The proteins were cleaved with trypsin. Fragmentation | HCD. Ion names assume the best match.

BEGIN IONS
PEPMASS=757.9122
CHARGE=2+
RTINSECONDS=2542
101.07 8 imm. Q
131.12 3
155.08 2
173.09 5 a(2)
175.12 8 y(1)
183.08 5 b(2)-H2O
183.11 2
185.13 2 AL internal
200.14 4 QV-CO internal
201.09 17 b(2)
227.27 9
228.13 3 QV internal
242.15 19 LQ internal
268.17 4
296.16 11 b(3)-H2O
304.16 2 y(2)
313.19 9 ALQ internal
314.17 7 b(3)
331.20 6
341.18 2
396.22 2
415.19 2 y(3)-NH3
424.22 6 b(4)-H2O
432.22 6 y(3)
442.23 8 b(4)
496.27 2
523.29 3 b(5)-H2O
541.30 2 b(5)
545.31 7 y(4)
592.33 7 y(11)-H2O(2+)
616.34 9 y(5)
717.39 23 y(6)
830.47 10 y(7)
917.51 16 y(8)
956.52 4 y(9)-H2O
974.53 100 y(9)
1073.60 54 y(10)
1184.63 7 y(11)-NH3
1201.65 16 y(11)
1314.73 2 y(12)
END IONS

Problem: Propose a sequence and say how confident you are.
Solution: EALQVGSLTAIQER (prob. 99%)